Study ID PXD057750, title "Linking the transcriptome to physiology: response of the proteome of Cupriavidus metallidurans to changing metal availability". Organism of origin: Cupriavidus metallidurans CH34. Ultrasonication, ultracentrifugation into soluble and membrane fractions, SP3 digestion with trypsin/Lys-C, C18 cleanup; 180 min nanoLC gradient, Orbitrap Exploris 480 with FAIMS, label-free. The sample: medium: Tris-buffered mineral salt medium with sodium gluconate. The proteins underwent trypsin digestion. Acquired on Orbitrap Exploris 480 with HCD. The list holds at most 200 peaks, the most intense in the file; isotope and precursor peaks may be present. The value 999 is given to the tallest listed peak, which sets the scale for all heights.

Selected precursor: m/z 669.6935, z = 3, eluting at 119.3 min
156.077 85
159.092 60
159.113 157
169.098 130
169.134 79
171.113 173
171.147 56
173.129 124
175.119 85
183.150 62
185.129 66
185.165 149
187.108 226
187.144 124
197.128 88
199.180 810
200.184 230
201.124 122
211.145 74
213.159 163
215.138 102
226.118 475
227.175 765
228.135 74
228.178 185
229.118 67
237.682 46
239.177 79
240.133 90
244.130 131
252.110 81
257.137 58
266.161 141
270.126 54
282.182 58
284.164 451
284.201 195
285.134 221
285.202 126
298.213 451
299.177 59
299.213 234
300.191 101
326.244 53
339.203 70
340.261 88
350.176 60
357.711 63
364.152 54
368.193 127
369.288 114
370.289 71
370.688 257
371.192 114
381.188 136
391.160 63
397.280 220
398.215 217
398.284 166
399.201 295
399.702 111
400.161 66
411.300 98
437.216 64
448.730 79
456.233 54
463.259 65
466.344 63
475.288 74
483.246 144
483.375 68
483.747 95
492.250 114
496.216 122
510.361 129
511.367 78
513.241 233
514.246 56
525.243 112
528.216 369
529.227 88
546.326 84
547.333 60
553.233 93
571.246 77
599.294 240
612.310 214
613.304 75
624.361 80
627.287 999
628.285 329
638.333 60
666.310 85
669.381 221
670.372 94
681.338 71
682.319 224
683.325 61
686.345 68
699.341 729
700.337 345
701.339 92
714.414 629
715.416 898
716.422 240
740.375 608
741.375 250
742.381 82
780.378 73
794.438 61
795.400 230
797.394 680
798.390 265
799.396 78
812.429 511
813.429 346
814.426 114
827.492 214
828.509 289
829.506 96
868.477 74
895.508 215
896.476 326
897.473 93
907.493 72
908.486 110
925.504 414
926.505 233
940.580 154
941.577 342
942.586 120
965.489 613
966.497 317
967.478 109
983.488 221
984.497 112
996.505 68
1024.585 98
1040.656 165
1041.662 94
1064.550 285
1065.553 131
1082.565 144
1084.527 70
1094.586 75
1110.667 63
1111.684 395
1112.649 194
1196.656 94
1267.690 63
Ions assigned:
159.11 → int(VS-CO)
169.10 → int(VS-H2O)
171.11 → int(IG)
173.13 → int(LS-CO)
185.17 → int(VI-CO)
187.11 → int(VS)
201.12 → int(LS)
213.16 → int(VI)
226.12 → int(GVS-H2O)
228.14 → int(QV)
244.13 → int(GVS)
252.11 → int(NH)
257.14 → a2
266.16 → y2-H2O
282.18 → int(SVL-H2O)
285.13 → b2
300.19 → int(SVL)
326.24 → int(VLL)
350.18 → y6^2+
370.69 → b6^2+
371.19 → b6^2+ 13C
381.19 → y3-NH3
391.16 → int(FDQ)
398.22 → y3
399.20 → b7^2+
399.70 → b7^2+ 13C
400.16 → b3
448.73 → b8^2+
463.26 → y8^2+
483.25 → b9-H2O^2+
483.75 → b9-H2O^2+ 13C
492.25 → b9^2+
496.22 → y4-NH3
513.24 → y4
514.25 → y4 13C
528.22 → b4
599.29 → a5
612.31 → y5
627.29 → b5
628.29 → b5 13C
681.34 → y6-H2O
682.32 → y6-NH3
683.33 → y6-NH3 13C
699.34 → y6
740.38 → b6
741.38 → b6 13C
742.38 → b6 13C2
795.40 → y7-NH3
797.39 → b7
798.39 → b7 13C
799.40 → b7 13C2
812.43 → y7
813.43 → y7 13C
814.43 → y7 13C2
907.49 → y8-H2O
908.49 → y8-NH3
925.50 → y8
926.51 → y8 13C
965.49 → b9-H2O
966.50 → b9-H2O 13C
983.49 → b9
984.50 → b9 13C
1024.59 → y9
1064.55 → b10-H2O
1065.55 → b10-H2O 13C
1082.57 → b10
1094.59 → y10-NH3
1267.69 → y12
Interpretation: HFDQVIGVSVLLSVDNHK
Confidence in the match: 99%
Not ruled out: none found
Mods: none
Elemental formula: C90H143N25O27
Mass error: +0.1 ppm
Matched intensity: 52%
Bond coverage: 14 of 17
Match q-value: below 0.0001
From protein: Ribosome hibernation promoting factor (rpoX, Q1LRN8)
Protein's organism: Cupriavidus metallidurans
Measured neutral mass: 2006.059 Da
Another precursor seems to contribute: LIAVLLPAAQSLK (2+, m/z 668.93): b2 227.18, b3 298.21, b4 397.28, y4 475.29, b5 510.36, y5 546.33, y7 714.41, y8 827.49, y9 940.58